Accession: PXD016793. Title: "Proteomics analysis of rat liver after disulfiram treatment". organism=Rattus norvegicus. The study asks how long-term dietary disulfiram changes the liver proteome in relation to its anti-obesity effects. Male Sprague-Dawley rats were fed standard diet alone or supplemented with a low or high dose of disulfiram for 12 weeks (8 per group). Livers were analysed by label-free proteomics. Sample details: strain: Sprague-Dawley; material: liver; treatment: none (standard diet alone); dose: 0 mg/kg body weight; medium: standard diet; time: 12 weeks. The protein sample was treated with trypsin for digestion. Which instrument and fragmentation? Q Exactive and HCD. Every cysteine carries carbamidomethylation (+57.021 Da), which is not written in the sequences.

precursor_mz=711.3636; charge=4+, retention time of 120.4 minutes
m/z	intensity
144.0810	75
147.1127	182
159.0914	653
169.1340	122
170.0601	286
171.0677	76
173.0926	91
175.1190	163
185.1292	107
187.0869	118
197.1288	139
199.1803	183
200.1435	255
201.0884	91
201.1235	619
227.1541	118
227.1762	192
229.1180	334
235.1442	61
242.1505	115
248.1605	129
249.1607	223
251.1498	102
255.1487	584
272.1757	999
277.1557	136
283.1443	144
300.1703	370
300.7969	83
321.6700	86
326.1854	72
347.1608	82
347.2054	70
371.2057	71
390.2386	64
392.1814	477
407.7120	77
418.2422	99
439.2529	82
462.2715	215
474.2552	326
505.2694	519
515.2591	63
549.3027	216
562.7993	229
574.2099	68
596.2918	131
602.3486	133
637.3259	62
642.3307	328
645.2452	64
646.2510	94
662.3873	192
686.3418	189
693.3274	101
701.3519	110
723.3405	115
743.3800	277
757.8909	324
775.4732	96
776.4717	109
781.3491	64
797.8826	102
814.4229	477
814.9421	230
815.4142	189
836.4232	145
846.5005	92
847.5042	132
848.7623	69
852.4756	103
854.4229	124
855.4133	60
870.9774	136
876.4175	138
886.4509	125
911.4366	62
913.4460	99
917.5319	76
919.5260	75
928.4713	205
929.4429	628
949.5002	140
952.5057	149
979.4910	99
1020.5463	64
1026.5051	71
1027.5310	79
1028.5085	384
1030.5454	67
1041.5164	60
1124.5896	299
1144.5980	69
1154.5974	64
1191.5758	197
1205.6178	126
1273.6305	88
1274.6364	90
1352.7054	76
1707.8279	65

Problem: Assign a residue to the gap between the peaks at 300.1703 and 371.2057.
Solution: The difference is 71.0354, which corresponds to alanine (A), residue mass 71.0371.

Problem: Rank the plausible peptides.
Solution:
- WLAEQTGVHIIAGAGFYVDATHSAATR, 0.99

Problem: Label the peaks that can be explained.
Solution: 175.1190 y1 | 347.2054 y3 | 418.2422 y4 | 505.2694 y5 | 642.3307 y6 | 321.6700 y6++ | 743.3800 y7 | 814.4229 y8 | 407.7120 y8++ | 929.4429 y9 | 1028.5085 y10 | 1191.5758 y11 | 596.2918 y11++ | 797.8826 y16++ | 1707.8279 y17 | 854.4229 y17++ | 979.4910 y19++ | 300.1703 b2 | 371.2057 b3 | 911.4366 y9-H2O | 1041.5164 b20-H2O++ | 272.1757 a2 | 242.1505 IAG internal | 159.0914 Imm-W

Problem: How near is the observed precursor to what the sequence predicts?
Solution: Against the calculated m/z of 711.3622, the error is +1.9 ppm.

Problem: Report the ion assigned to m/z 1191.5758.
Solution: The signal at m/z 1191.5758 is annotated y11: the last 11 residues (YVDATHSAATR), charge 1+.

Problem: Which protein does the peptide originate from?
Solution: N-acetyltaurine hydrolase (Pter, Q63530), residues 112 to 138.

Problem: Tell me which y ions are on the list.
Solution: y1, y3, y4, y5, y6, y7, y8, y9, y10, y11, y16, y17 and y19.